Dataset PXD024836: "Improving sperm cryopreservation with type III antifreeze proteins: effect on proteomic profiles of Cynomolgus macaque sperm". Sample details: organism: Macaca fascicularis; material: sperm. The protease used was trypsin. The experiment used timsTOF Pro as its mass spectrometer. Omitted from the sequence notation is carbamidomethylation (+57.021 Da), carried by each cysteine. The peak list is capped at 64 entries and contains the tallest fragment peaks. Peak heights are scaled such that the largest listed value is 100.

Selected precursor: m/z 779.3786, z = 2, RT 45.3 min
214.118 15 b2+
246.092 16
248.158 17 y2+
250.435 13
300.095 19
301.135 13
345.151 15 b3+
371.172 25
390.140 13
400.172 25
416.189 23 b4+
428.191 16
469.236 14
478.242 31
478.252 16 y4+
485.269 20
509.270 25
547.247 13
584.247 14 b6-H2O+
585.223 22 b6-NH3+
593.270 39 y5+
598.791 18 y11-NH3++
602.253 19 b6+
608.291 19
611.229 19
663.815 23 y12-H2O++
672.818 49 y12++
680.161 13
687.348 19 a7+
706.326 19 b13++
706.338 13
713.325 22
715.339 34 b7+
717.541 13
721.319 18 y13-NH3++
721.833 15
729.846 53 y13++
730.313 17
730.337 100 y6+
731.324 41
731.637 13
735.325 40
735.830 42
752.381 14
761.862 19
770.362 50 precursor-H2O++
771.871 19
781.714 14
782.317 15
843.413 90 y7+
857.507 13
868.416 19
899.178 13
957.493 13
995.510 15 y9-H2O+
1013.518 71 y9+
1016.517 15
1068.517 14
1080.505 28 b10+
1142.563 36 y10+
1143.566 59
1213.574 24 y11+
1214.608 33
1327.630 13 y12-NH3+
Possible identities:
1. VNMAEGIIHDTETK - firm
Modified residues: none
Explained intensity: 52%
Measured neutral mass: 1556.743 Da
Cleavage: one end was not made by the enzyme
Stretches of unproven order: T11-E12